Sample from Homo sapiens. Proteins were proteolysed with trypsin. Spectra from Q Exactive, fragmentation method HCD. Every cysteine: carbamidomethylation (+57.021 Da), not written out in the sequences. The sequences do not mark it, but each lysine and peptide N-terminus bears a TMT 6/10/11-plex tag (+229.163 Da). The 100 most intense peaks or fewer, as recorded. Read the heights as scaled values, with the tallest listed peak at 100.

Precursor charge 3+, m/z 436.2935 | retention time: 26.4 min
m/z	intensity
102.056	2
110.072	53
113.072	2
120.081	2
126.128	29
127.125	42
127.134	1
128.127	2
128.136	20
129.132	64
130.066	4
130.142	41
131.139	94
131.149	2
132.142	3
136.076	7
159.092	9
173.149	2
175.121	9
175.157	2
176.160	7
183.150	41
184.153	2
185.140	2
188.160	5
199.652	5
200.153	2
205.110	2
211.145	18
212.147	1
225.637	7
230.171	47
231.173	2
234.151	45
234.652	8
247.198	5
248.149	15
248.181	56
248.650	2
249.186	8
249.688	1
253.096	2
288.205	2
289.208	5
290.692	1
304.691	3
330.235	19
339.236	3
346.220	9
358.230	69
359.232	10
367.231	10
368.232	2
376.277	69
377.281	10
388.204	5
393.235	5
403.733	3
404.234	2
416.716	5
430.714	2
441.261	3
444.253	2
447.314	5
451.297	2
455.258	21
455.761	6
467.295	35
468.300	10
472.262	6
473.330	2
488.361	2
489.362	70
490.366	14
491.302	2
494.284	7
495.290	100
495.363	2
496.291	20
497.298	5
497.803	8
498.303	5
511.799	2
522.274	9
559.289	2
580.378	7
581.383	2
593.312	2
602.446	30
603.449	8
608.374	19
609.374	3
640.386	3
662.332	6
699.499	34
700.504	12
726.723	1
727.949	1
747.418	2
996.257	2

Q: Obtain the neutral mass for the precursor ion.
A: Computed: 1305.859 Da. Method: (m/z − 1.00728) × 3.

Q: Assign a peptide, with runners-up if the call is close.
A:
- QHLPLIK (almost certain, 98%)

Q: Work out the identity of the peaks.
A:
- 495.29: b2
- 131.14: reporter ion
- 489.36: y2
- 376.28: y1
- 358.23: b1
- 129.13: reporter ion
- 110.07: Imm-H
- 230.17: whole tag
- 127.13: reporter ion
- 130.14: reporter ion
- 183.15: int(LP-CO)
- 467.30: a2
- 699.50: y4
- 602.45: y3
- 126.13: reporter ion
- 496.29: b2 M+1
- 128.14: reporter ion
- 608.37: b3
- 330.24: a1
- 211.15: int(LP)
- 248.15: b2 2+
- 490.37: y2 M+1
- 700.50: y4 M+1
- 377.28: y1 M+1
- 359.23: b1 M+1
- 468.30: a2 M+1
- 603.45: y3 M+1
- 580.38: a3
- 497.30: b2 M+2
- 609.37: b3 M+1
- 304.69: b3 2+
- 132.14: reporter ion M+1
- 248.65: b2 2+ M+1
- 184.15: int(LP-CO) M+1
- 131.15: reporter ion
- 231.17: whole tag M+1
- 581.38: a3 M+1
- 128.13: reporter ion
- 127.13: reporter ion
- 212.15: int(LP) M+1

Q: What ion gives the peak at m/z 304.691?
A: m/z 304.691 represents b3 2+, namely the first 3 residues (QHL), charge 2+.

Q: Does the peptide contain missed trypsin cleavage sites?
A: The peptide contains none.

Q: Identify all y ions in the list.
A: y1, y2, y3 and y4.

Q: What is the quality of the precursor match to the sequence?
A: m/z (calc) = 436.2919; error = +3.7 ppm.